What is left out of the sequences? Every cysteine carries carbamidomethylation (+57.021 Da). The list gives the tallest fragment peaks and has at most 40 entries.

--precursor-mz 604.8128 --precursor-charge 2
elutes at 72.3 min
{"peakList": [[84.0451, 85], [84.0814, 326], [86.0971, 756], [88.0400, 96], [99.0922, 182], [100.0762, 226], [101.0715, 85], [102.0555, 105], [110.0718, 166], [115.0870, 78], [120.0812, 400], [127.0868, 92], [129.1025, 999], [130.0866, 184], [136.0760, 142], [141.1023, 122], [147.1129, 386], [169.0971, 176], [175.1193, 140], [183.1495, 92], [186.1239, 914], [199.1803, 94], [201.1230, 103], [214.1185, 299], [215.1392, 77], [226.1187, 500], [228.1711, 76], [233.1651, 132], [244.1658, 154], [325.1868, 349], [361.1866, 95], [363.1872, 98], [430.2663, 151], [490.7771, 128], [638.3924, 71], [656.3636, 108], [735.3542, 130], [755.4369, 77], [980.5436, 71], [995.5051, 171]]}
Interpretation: NVFIEATATDK (0.99)
Modified residues: none
Intensity explained: 58%
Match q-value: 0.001
Source protein: Phenylalanine--tRNA ligase beta subunit (fars-3, Q19713)
Marked peaks:
* 147.1129 = y1
* 363.1872 = y3
* 735.3542 = y7
* 995.5051 = y9
* 214.1185 = b2
* 361.1866 = b3
* 129.1025 = y1-H2O
* 130.0866 = y1-NH3
* 186.1239 = a2
* 84.0451 = immonium E-H2O
* 84.0814 = immonium K-NH3
* 86.0971 = immonium L/I
* 88.0400 = immonium D
* 102.0555 = immonium E
* 120.0812 = immonium F

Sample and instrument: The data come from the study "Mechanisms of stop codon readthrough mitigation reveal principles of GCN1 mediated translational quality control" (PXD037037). Species in the dataset: Caenorhabditis elegans and Homo sapiens. Digestion of the proteins employed trypsin. Fragmentation: HCD; instrument: Q Exactive HF.